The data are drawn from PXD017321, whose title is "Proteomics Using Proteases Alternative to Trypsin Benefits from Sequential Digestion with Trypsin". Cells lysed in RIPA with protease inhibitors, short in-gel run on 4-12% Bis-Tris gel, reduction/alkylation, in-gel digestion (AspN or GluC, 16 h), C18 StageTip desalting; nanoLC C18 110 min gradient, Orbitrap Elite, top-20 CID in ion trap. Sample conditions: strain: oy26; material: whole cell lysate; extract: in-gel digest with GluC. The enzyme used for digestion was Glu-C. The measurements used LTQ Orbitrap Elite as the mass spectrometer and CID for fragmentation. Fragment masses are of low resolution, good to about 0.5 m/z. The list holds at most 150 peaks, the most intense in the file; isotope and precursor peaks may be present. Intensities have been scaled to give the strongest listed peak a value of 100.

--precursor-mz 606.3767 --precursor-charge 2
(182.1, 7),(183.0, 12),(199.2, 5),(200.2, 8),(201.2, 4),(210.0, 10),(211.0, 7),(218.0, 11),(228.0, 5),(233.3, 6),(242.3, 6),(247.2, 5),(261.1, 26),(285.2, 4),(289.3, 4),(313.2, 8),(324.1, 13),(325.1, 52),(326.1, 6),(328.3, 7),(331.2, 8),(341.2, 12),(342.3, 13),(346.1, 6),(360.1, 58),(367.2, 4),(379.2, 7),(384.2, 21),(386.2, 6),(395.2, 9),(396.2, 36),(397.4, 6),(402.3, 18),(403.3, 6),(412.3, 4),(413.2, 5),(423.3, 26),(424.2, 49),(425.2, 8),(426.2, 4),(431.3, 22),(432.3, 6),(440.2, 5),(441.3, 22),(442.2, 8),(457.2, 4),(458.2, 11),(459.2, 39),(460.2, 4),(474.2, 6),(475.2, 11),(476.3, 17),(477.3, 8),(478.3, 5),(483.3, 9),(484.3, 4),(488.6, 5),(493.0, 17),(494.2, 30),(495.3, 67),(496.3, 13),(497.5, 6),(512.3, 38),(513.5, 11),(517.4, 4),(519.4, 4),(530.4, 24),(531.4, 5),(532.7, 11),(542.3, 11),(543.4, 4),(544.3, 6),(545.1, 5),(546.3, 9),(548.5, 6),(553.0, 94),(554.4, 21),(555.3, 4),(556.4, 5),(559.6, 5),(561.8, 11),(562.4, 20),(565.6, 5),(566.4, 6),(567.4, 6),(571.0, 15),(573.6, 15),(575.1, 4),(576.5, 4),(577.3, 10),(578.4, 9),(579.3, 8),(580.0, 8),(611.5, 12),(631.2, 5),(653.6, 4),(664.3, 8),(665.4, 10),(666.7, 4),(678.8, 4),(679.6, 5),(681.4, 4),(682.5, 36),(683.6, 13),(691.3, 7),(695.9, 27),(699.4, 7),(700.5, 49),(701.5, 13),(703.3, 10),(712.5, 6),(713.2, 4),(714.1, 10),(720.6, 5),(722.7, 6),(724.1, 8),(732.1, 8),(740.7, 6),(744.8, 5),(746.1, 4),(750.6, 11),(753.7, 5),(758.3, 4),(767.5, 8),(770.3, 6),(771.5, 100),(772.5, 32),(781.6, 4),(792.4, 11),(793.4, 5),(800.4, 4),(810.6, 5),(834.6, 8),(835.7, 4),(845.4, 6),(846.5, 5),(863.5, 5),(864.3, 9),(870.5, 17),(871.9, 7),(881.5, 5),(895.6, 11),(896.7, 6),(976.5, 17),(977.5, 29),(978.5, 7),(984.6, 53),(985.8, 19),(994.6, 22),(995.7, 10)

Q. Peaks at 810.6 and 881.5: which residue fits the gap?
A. The gap equals 70.9 and corresponds to alanine (A), which has a residue mass of 71.0.

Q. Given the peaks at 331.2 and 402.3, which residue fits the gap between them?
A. The separation is 71.1, consistent with alanine (A) at residue mass 71.0.

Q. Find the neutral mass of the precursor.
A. By the relation M = (m/z − 1.00728) × 2, M is 1210.739 Da.

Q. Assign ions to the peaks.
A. 331.2 -> y3; 402.3 -> y4; 530.4 -> y5; 700.5 -> y7; 771.5 -> y8; 870.5 -> y9; 984.6 -> y10; 493.0 -> y10²⁺; 342.3 -> b3; 441.3 -> b4; 512.3 -> b5; 611.5 -> b6; 682.5 -> b7; 810.6 -> b8; 881.5 -> b9; 994.6 -> b10; 324.1 -> b3-H2O; 325.1 -> b3-NH3; 423.3 -> b4-H2O; 424.2 -> b4-NH3; 494.2 -> b5-H2O; 495.3 -> b5-NH3; 664.3 -> b7-H2O; 665.4 -> b7-NH3; 792.4 -> b8-H2O; 863.5 -> b9-H2O; 976.5 -> b10-H2O; 403.3 -> y4 13C; 425.2 -> b4-NH3 13C; 442.2 -> b4 13C; 496.3 -> b5-NH3 13C; 513.5 -> b5 13C; 531.4 -> y5 13C; 683.6 -> b7 13C; 701.5 -> y7 13C; 772.5 -> y8 13C; 985.8 -> y10 13C; 995.7 -> b10 13C

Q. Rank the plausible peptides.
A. QVNVAVAKALKA [99%]

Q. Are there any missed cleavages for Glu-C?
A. Missed sites: 0.

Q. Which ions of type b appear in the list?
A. b3, b4, b5, b6, b7, b8, b9 and b10.

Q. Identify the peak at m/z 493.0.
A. The peak at m/z 493.0 is the ion y10²⁺, which here means the last 10 residues (NVAVAKALKA), charge 2+.

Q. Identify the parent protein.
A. Large ribosomal subunit protein eL14 (rpl14, O94238), residues 123 to 134.